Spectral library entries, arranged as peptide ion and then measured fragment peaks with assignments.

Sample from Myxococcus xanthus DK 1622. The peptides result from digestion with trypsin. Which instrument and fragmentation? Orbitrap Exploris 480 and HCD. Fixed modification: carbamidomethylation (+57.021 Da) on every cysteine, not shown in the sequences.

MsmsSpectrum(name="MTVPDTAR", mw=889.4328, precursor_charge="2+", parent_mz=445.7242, mass=np.array([272.172, 280.146, 286.158, 314.154, 316.163, 324.988, 329.680, 341.019, 342.997, 347.204, 355.072, 359.029, 367.210, 402.251, 411.235, 428.263, 429.090, 429.247, 448.279, 462.231, 538.310, 542.259, 559.285, 577.319, 647.337, 658.354, 676.389, 689.384, 692.338, 759.401, 769.390, 776.403, 791.415]), abundance=np.array([20, 244, 19, 151, 25, 32, 51, 339, 19, 182, 15, 533, 11, 17, 20, 29, 75, 39, 13, 60, 26, 40, 999, 15, 39, 223, 46, 12, 17, 190, 17, 33, 56]), assignment=["", "y5++", "", "b3-H2O", "", "", "y6++", "", "", "y3", "", "", "", "", "", "", "", "", "", "y4", "", "y5-NH3", "y5", "", "", "y6", "", "", "", "y7", "", "", ""])
ID confidence: 0.99

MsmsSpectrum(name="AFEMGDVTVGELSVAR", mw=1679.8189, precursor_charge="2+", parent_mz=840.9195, mass=np.array([254.150, 277.120, 304.097, 312.228, 326.208, 345.224, 348.154, 353.217, 360.142, 377.131, 417.214, 488.287, 489.272, 516.283, 545.342, 562.332, 579.274, 613.325, 628.815, 629.309, 635.821, 674.382, 676.348, 676.847, 682.356, 685.354, 698.424, 712.361, 726.419, 731.405, 742.384, 767.331, 797.370, 830.469, 831.932, 881.462, 882.363, 887.395, 913.475, 931.521, 939.567, 955.152, 981.432, 1030.588, 1031.586, 1072.075, 1072.568, 1080.504, 1081.504, 1122.650, 1123.657, 1129.576, 1145.617, 1157.555, 1194.606, 1202.639, 1270.666, 1301.675, 1333.682, 1338.772, 1351.661, 1369.688, 1370.707, 1462.720]), abundance=np.array([172, 108, 108, 94, 444, 99, 481, 93, 126, 96, 146, 256, 228, 504, 122, 107, 188, 133, 119, 178, 117, 120, 124, 134, 109, 217, 175, 95, 648, 701, 145, 113, 101, 365, 95, 225, 180, 114, 143, 999, 101, 100, 265, 228, 278, 119, 433, 105, 175, 298, 681, 113, 235, 121, 110, 765, 116, 123, 313, 107, 94, 104, 120, 148]), assignment=["", "", "int(MGD)", "", "", "y3", "b3", "", "", "", "", "", "", "", "y5", "", "", "", "", "", "", "y6", "", "", "", "", "", "", "", "y7", "", "", "", "y8", "", "", "", "", "", "y9", "", "", "", "y10", "y10 isotope", "", "", "", "", "", "", "", "y11", "", "", "y12", "", "", "y13", "", "", "", "", "y14"])
ID confidence: 0.99

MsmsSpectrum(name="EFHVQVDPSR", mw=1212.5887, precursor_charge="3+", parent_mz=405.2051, mass=np.array([256.633, 262.151, 285.135, 288.203, 298.153, 308.655, 311.180, 312.150, 317.091, 317.659, 319.123, 321.156, 338.183, 339.175, 340.187, 341.193, 342.177, 347.117, 347.690, 348.186, 354.677, 359.204, 361.174, 365.190, 368.169, 395.695, 396.163, 397.173, 397.250, 414.176, 452.195, 467.242, 469.223, 474.216, 474.295, 482.220, 484.216, 487.261, 495.235, 512.262, 513.253, 523.298, 551.295, 558.294, 561.329, 565.284, 573.299, 582.307, 595.303, 609.294, 611.292, 623.293, 634.314, 636.313, 641.304, 652.349, 677.368, 693.339, 703.338, 705.335, 711.350, 721.343, 722.357, 731.326]), abundance=np.array([30, 121, 23, 131, 100, 21, 33, 80, 51, 107, 23, 102, 108, 252, 86, 90, 61, 20, 50, 26, 18, 999, 24, 24, 24, 59, 197, 48, 21, 74, 30, 58, 238, 55, 230, 40, 44, 19, 196, 138, 80, 32, 30, 18, 19, 27, 55, 901, 62, 23, 37, 310, 347, 39, 88, 98, 31, 78, 32, 54, 860, 88, 100, 19]), assignment=["", "y2", "", "", "", "", "", "b5-H2O++", "", "", "", "b5++", "", "", "", "y3-H2O", "y3-NH3", "", "", "", "", "y3", "", "", "", "", "b3-H2O", "", "", "b3", "", "", "", "", "", "", "", "", "b4-H2O", "int(FHVQ)", "", "", "", "", "", "", "y5", "", "", "", "", "b5-H2O", "", "", "b5", "", "", "", "", "", "", "", "b6-H2O", ""])
ID confidence: 0.99

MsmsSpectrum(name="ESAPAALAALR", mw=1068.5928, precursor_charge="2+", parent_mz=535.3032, mass=np.array([254.153, 255.147, 257.125, 260.198, 270.108, 272.176, 281.051, 288.204, 299.064, 300.171, 303.204, 311.172, 315.144, 339.166, 352.199, 353.220, 359.242, 367.162, 369.188, 370.208, 376.228, 382.245, 391.748, 400.256, 415.035, 424.256, 427.269, 428.230, 430.277, 430.709, 438.198, 461.247, 469.760, 471.272, 472.276, 478.274, 509.237, 513.342, 520.740, 524.575, 528.913, 543.362, 552.730, 556.284, 614.400, 623.377, 624.378, 634.332, 641.399, 646.371, 650.374, 660.369, 685.436, 693.330, 745.395, 751.442, 752.433, 769.458, 775.419, 782.489, 853.525, 860.409, 940.570, 955.537]), abundance=np.array([37, 50, 61, 48, 143, 523, 95, 66, 93, 318, 50, 36, 72, 41, 42, 42, 112, 134, 76, 64, 77, 35, 999, 638, 70, 37, 76, 48, 349, 33, 142, 86, 54, 35, 44, 91, 64, 156, 71, 34, 40, 353, 85, 58, 579, 49, 108, 50, 182, 45, 45, 40, 443, 48, 38, 130, 396, 441, 37, 946, 102, 67, 34, 98]), assignment=["", "", "", "", "b3-H2O", "", "", "y2", "", "", "", "int(APAA)", "", "", "", "int(PAAL)", "y3", "b4-H2O", "", "", "", "", "y8++", "", "", "int(PAALA)", "y9++", "", "y4", "", "b5-H2O", "", "", "", "", "", "b6-H2O", "", "", "", "", "y5", "", "", "y6", "", "", "", "", "", "", "", "y7", "", "", "", "", "", "", "y8", "y9", "", "", ""])
ID confidence: 0.99